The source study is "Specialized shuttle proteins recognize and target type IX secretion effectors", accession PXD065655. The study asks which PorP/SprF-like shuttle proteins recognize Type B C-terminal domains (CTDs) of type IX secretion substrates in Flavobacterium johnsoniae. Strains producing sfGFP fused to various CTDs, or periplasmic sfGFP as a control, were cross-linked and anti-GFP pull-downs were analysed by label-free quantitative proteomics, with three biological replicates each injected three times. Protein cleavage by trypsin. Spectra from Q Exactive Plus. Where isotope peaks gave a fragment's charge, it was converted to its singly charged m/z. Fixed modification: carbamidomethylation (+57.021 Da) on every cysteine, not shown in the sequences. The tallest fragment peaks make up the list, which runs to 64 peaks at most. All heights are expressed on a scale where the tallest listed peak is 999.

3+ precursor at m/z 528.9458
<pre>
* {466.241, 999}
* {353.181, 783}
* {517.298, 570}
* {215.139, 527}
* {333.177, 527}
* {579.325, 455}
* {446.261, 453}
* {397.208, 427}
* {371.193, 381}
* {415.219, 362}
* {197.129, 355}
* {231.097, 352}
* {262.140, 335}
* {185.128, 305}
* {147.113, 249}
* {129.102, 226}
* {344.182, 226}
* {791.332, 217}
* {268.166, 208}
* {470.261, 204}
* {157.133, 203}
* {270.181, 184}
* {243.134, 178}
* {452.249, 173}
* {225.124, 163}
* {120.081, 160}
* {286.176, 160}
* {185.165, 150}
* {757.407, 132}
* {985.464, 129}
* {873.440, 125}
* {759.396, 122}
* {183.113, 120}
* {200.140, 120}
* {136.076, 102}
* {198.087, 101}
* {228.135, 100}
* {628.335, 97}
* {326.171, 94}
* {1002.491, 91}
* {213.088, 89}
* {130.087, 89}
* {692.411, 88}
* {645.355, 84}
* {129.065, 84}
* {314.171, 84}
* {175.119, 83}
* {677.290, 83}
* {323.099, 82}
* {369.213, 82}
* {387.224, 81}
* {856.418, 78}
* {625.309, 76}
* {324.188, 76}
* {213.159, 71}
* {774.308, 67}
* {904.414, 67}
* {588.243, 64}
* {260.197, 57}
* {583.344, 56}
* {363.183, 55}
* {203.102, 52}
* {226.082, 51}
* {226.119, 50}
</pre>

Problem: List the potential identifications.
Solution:
  EIQVIENNQALADK (confident)

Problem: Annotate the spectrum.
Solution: 147.113 (y1+); 262.140 (y2+); 333.177 (y3+); 446.261 (y4+); 517.298 (y5+); 645.355 (y6+); 759.396 (y7+); 873.440 (y8+); 1002.491 (y9+); 243.134 (b2+); 371.193 (b3+); 470.261 (b4+); 583.344 (b5+); 129.102 (y1-H2O+); 130.087 (y1-NH3+); 628.335 (y6-NH3+); 856.418 (y8-NH3+); 985.464 (y9-NH3+); 225.124 (b2-H2O+); 353.181 (b3-H2O+); 452.249 (b4-H2O+); 215.139 (a2+); 157.133 (int. AL-CO); 185.128 (int. AL); 185.165 (int. VI-CO); 200.140 (int. QV-CO); 213.159 (int. VI); 228.135 (int. QV)